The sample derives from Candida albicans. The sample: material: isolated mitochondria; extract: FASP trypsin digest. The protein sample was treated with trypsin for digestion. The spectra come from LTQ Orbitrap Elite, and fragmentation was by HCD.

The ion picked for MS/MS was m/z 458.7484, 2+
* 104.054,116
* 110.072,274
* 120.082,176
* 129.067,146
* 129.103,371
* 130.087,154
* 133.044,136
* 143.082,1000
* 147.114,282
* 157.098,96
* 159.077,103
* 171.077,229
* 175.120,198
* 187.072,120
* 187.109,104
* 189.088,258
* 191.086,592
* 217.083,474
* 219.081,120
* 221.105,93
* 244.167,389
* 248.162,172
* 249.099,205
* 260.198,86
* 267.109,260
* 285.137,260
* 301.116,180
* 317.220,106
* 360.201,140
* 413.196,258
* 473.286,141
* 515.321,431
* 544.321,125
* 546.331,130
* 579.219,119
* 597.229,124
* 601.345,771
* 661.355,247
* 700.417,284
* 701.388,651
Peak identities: y1 at 175.120; y3 at 360.201; y4 at 473.286; y5 at 544.321; y6 at 601.345; y7 at 700.417; b2 at 217.083; a2 at 189.088
Peptide matches: {"TDVGALANR": "high"}
Modified residues: none; Formula: C37H65N13O14; Error: +5.3 ppm; Bonds covered: 6 of 8; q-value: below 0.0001; Source protein: Hmx1p (HMX1, Q5AB97); Residues: 22-30; Protein's organism: Candida albicans; Observed mass: 915.482 Da; Residues whose order the peaks leave open: T1-D2, A7-N8